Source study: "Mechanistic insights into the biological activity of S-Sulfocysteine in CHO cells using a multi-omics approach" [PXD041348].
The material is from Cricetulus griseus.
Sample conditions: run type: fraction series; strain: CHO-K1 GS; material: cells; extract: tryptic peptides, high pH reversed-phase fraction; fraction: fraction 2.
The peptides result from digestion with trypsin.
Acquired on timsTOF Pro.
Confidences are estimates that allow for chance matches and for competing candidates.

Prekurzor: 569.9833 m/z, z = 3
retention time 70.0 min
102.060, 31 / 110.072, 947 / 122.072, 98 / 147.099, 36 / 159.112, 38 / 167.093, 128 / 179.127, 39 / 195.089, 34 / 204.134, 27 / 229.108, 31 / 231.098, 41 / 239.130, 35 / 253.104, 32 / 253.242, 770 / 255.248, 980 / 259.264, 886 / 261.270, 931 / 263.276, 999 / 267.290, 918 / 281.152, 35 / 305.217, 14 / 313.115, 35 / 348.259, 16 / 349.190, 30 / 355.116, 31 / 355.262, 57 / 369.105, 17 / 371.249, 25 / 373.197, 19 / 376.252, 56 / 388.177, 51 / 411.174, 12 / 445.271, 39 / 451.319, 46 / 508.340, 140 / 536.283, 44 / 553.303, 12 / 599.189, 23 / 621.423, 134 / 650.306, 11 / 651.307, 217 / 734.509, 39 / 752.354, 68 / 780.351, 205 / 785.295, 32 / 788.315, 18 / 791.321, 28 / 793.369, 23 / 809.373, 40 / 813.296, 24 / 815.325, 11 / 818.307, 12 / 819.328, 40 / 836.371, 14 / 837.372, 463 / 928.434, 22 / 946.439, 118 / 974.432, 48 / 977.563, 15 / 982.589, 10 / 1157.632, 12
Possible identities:
1. [+304.2071]-AC[+57.0215]DEGHIIGK[+304.2071] (99%)
Mods: a TMTpro tag on the N-terminus, carbamidomethylation on C2 and a TMTpro tag on K10
Elemental formula: C61[13C]14H124N16[15N]4O22S
Calculated mass: 1706.9271 Da
Precursor error: +0.6 ppm
Matched intensity: 28%
Cleavages seen: 9 of 9
From protein: Isovaleryl-CoA dehydrogenase, mitochondrial (Ivd, A0A9J7G720)
Measured neutral mass: 1706.928 Da
Annotation:
mz,ion
110.072,imm(H)
348.259,a1
376.252,b1
451.319,y1
508.340,y2
536.283,b2
621.423,y3
651.307,b3
734.509,y4
752.354,a4
780.351,b4
809.373,a5
837.372,b5
946.439,a6
974.432,b6